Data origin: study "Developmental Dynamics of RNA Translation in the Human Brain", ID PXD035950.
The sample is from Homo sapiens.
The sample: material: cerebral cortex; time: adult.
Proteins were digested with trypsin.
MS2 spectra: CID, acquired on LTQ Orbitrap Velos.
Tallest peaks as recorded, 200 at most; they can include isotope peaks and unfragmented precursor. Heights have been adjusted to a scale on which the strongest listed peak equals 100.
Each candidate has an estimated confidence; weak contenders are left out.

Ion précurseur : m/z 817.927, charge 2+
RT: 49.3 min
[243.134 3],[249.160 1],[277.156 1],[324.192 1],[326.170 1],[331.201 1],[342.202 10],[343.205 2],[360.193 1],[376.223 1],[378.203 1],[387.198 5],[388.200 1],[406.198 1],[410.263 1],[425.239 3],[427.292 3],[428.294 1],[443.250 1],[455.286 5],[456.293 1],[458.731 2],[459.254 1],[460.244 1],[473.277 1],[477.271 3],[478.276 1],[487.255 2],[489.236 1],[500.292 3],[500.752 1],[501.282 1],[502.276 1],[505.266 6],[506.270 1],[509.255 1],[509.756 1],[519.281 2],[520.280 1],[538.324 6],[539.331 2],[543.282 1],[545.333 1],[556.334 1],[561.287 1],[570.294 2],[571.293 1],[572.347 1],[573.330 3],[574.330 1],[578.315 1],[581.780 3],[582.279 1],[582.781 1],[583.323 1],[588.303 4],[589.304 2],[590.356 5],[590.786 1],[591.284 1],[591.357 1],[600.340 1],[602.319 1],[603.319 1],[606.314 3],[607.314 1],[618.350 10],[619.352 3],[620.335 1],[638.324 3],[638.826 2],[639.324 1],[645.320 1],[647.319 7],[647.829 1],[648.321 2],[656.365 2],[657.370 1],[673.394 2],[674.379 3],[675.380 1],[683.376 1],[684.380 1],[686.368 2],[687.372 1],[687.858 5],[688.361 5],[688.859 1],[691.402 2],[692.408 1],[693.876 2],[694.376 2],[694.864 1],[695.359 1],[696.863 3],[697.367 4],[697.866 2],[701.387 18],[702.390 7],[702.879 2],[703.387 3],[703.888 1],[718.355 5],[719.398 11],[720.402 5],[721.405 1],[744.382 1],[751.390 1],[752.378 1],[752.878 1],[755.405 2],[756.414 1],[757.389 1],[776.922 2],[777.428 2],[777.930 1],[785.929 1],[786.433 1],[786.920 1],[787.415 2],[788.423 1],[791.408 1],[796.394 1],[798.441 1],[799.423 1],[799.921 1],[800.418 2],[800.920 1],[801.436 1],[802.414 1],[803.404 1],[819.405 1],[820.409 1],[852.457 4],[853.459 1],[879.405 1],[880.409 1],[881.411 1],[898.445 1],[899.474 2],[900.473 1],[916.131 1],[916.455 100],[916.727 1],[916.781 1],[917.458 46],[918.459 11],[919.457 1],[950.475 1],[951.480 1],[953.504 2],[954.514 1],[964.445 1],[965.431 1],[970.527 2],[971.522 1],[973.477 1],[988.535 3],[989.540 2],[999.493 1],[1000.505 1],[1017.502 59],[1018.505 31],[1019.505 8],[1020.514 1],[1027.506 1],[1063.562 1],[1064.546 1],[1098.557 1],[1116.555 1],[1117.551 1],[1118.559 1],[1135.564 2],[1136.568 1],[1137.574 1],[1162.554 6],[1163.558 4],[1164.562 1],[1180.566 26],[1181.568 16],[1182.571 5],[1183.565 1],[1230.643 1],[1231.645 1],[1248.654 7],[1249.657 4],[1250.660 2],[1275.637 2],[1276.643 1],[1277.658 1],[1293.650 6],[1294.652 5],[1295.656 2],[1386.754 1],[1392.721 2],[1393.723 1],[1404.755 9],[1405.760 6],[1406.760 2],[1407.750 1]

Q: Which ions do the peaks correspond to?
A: 387.198 y3 +RPD; 647.319 y5 +M[+15.9949]I; 718.355 y6 +A; 916.455 y8 +PT; 458.731 y8^2+; 1017.502 y9 +T; 509.255 y9^2+; 1180.566 y10 +Y; 590.786 y10^2+; 1293.650 y11 +L; 1392.721 y12 +V; 696.863 y12^2+; 243.134 b2 +IE; 342.202 b3 +V; 455.286 b4 +L; 618.350 b5 +Y; 719.398 b6 +T; 988.535 b9 +PTA; 1135.564 b10 +M[+15.9949]; 1248.654 b11 +I; 1404.755 b12 +R; 702.879 b12^2+; 583.323 y5-CH4SO; 755.405 y7-CH4SO; 852.457 y8-CH4SO; 898.445 y8-H2O; 953.504 y9-CH4SO; 999.493 y9-H2O; 1162.554 y10-H2O; 581.780 y10-H2O^2+; 1275.637 y11-H2O; 638.324 y11-H2O^2+; 687.858 y12-H2O^2+; 752.378 y13-H2O^2+; 752.878 y13-NH3^2+; 324.192 b3-H2O; 600.340 b5-H2O; 701.387 b6-H2O; 798.441 b7-H2O; 970.527 b9-H2O; 1117.551 b10-H2O; 1230.643 b11-H2O; 1386.754 b12-H2O; 693.876 b12-H2O^2+; 427.292 a4; 590.356 a5; 691.402 a6; 785.929 parent-CH4SO^2+; 249.160 int. LY-CO; 277.156 int. LY; 360.193 int. LYT-H2O; 376.223 int. VLY; 378.203 int. LYT; 477.271 int. VLYT; 505.266 int. EVLY; 686.368 int. PTAM[+15.9949]IR; 343.205 b3 isotope; 388.200 y3 isotope; 428.294 a4 isotope; 456.293 b4 isotope; 478.276 int. VLYT isotope; 506.270 int. EVLY isotope; 509.756 y9^2+ isotope; 582.279 y10-H2O^2+ isotope; 582.781 y10-H2O^2+ 2nd isotope; 591.284 y10^2+ isotope; 591.357 a5 isotope; 619.352 b5 isotope; 638.826 y11-H2O^2+ isotope; 639.324 y11-H2O^2+ 2nd isotope; 648.321 y5 isotope; 687.372 int. PTAM[+15.9949]IR isotope; 688.361 y12-H2O^2+ isotope; 688.859 y12-H2O^2+ 2nd isotope; 692.408 a6 isotope; 694.376 b12-H2O^2+ isotope; 697.367 y12^2+ isotope; 697.866 y12^2+ 2nd isotope; 702.390 b6-H2O isotope; 703.387 b6-H2O 2nd isotope; 720.402 b6 isotope; 721.405 b6 2nd isotope; 756.414 y7-CH4SO isotope; 786.433 parent-CH4SO^2+ isotope; 853.459 y8-CH4SO isotope; 917.458 y8 isotope; 918.459 y8 2nd isotope; 919.457 y8 3rd isotope; 954.514 y9-CH4SO isotope; 971.522 b9-H2O isotope; 989.540 b9 isotope; 1000.505 y9-H2O isotope; 1018.505 y9 isotope; 1019.505 y9 2nd isotope; 1020.514 y9 3rd isotope; 1118.559 b10-H2O isotope; 1136.568 b10 isotope; 1137.574 b10 2nd isotope; 1163.558 y10-H2O isotope; 1164.562 y10-H2O 2nd isotope; 1181.568 y10 isotope; 1182.571 y10 2nd isotope; 1183.565 y10 3rd isotope; 1231.645 b11-H2O isotope; 1249.657 b11 isotope; 1250.660 b11 2nd isotope; 1276.643 y11-H2O isotope; 1294.652 y11 isotope; 1295.656 y11 2nd isotope; 1393.723 y12 isotope; 1405.760 b12 isotope; 1406.760 b12 2nd isotope

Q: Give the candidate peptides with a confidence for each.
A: IEVLYTPTAM[+15.9949]IRPD (confidence 0.99)